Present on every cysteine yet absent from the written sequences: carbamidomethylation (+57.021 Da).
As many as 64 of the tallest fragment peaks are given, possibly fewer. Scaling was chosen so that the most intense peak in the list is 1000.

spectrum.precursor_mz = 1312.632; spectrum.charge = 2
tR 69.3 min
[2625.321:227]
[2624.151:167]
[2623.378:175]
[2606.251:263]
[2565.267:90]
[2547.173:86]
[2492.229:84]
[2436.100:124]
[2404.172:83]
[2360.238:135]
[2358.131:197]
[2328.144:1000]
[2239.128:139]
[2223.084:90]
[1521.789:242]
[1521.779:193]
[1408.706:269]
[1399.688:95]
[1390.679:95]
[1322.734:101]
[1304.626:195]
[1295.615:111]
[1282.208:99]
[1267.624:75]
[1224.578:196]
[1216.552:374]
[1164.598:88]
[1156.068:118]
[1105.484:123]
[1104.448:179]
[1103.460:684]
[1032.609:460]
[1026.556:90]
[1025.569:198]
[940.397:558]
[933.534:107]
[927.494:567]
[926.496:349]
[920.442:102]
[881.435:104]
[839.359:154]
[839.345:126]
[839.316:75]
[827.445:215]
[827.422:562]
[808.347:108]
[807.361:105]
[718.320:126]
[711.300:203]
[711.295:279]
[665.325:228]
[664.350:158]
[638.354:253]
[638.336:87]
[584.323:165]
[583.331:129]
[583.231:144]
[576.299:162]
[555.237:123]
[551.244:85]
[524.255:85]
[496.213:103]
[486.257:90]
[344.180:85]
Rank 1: LTTPYGTFNTQAIIYTQGASQAYD (prob. 99%)
Modified residues: none | Elemental formula: C118H174N28O40 | Monoisotopic mass: 2623.2442 Da | Matched intensity: 38% | Backbone bonds with an ion: 12 of 23 | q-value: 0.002 | Protein's organism: Chryseobacterium nematophagum | Precursor neutral mass: 2623.249 Da | Specificity: one end was not made by the enzyme | Order not shown by the fragments: L1-Y5, G6-F8, N9-Q11, G18-A19, Q21-A22, Y23-D24
What each peak is: 496.213 is y4; 583.231 is y5 +S; 711.295 is y7 +GA; 839.359 is y8 +Q; 940.397 is y9 +T; 1103.460 is y10 +Y; 1216.552 is y11 +I; 576.299 is b5; 881.435 is b8 +GTF; 1224.578 is b11 +NTQ; 1295.615 is b12 +A; 1408.706 is b13 +I; 1521.789 is b14 +I; 2328.144 is b22; 1390.679 is b13-18; 2239.128 is b21-18; 1267.624 is a12

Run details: The sample was taken from Chryseobacterium nematophagum. Recorded for this sample: material: culture supernatant (secreted proteins); genotype: wild type; time: overnight culture; extract: TCA precipitation. Protease: trypsin. What were the spectra measured on? timsTOF HT.